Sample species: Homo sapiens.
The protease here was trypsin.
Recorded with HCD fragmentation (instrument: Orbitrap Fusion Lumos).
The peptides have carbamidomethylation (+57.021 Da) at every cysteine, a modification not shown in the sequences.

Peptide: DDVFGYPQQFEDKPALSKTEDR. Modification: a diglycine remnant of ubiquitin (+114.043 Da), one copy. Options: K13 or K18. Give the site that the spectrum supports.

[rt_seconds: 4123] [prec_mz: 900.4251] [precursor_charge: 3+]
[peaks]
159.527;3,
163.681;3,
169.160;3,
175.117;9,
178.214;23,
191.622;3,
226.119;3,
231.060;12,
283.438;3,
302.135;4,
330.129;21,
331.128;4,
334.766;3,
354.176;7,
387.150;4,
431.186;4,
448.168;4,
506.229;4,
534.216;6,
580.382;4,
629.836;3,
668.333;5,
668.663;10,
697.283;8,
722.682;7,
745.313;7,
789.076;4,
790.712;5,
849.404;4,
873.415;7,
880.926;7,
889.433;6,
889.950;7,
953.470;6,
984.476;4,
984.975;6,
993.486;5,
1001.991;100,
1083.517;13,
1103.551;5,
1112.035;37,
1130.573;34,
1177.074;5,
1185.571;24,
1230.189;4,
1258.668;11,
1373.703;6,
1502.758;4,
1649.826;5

The answer is K18, corresponding to DDVFGYPQQFEDKPALSK[+114.0429]TEDR. Putting the modification on K18 matches y6 at 849.404 and y9 at 1130.573; putting it on K13 does not.

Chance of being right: 0.99
Interpreted peaks: y1 175.117, internal PQ 226.119, b2 231.060, a3 302.135, b3 330.129, internal PQQ 354.176, b5 534.216, y10(2+) 629.836, b6 697.283, internal PQQFED 745.313, y19(3+) 790.712, y6 849.404, y14-17(2+) 880.926, y14(2+) 889.433, y15(2+) 953.470, y16-17(2+) 993.486, y16(2+) 1001.991, y17(2+) 1083.517, y18(2+) 1112.035, y9 1130.573, y19-17(2+) 1177.074, y19(2+) 1185.571, y10 1258.668, y11 1373.703, y12 1502.758, y13 1649.826